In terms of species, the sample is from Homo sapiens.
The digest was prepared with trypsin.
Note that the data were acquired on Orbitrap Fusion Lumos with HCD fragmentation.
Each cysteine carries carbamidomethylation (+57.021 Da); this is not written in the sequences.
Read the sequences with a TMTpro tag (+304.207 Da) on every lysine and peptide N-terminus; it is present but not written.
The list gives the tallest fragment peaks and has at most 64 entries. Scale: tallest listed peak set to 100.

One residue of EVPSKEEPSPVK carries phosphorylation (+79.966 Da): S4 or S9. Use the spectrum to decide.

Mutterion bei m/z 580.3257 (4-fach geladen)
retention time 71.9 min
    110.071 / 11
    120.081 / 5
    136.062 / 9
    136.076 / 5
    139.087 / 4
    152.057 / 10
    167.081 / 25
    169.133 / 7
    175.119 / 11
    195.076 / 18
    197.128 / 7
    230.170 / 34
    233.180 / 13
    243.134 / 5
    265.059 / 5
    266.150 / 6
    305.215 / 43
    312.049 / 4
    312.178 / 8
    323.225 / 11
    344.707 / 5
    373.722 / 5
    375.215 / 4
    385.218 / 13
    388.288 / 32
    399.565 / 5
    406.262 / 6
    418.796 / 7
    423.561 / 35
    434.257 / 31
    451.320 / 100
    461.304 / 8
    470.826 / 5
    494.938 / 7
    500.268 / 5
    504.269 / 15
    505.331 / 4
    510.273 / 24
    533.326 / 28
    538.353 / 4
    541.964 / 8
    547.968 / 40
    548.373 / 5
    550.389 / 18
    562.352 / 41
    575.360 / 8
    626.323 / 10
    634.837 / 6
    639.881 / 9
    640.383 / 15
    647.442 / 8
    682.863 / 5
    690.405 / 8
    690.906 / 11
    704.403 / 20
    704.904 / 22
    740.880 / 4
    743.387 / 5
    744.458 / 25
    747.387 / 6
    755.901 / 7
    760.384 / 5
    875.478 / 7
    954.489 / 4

Placement on S9 fits b5++ at 575.360, b6++ at 639.881 and b7++ at 704.403; placement on S4 does not. The modification is located at S9, i.e. EVPSKEEPS[Phospho]PVK.

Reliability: high
What each peak is: [(451.320, "y1 +K"), (550.389, "y2 +V"), (647.442, "y3 +P"), (434.257, "b1 +E"), (533.326, "b2 +V"), (575.360, "b5++ +PSK"), (639.881, "b6++ +E"), (704.403, "b7++ +E"), (406.262, "a1"), (505.331, "a2"), (875.478, "internal PSKEE"), (305.215, "intact tag"), (640.383, "b6++ isotope"), (704.904, "b7++ isotope")]